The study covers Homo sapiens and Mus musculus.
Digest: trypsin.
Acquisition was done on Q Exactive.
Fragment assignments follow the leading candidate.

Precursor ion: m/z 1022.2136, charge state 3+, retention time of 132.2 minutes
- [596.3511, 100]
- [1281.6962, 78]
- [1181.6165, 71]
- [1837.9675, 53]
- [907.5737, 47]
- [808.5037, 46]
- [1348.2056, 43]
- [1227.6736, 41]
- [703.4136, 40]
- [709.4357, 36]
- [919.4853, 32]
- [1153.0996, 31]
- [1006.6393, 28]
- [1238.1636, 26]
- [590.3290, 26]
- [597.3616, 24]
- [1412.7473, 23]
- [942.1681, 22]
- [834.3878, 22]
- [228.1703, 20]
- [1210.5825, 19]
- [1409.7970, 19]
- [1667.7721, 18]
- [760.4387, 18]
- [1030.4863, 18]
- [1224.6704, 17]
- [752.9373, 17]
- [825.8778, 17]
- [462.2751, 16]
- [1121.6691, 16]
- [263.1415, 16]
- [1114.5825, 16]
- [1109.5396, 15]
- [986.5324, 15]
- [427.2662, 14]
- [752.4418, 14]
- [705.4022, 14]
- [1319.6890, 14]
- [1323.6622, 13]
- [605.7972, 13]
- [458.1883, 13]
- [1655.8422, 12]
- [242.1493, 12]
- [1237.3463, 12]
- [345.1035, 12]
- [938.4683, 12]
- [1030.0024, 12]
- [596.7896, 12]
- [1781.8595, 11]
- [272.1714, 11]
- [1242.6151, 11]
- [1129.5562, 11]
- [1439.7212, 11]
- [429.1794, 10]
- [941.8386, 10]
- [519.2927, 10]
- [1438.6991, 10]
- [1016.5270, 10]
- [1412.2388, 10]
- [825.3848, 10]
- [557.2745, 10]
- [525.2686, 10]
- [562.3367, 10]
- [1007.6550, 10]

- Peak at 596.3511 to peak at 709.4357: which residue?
  Gap 113.0846: leucine or isoleucine (L/I), residue mass 113.0841.

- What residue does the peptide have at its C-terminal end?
  Arginine, symbol R.

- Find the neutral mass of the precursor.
  3063.619 Da, obtained as 3 × (m/z − 1.00728).

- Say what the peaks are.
  596.3511 (y6), 1281.6962 (y13), 1181.6165 (y23^2), 1837.9675 (y18), 907.5737 (y9), 808.5037 (y8), 1348.2056 (y26^2), 1227.6736 (b12), 703.4136 (b7), 709.4357 (y7), 919.4853 (y18^2), 1153.0996 (y22^2), 1006.6393 (y10), 1238.1636 (y24^2), 590.3290 (b6), 1412.7473 (y27^2 iso1), 942.1681 (y27^3 iso1), 228.1703 (int. VK), 1409.7970 (y14), 760.4387 (b8), 1224.6704 (y12), 752.9373 (y15-18^2), 1121.6691 (y11), 1114.5825 (b11), 986.5324 (b10), 427.2662 (b5), 705.4022 (y14^2), 1319.6890 (y25^2), 1655.8422 (b16), 242.1493 (b3), 1030.0024 (b20^2), 272.1714 (y2), 429.1794 (int. LPDC), 941.8386 (y27^3), 1412.2388 (y27^2), 557.2745 (int. PDCLK), 562.3367 (a6)

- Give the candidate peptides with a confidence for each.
  #1 AAVKGYLGPEQLPDCLKGCDVVVIPAGVPR: 99%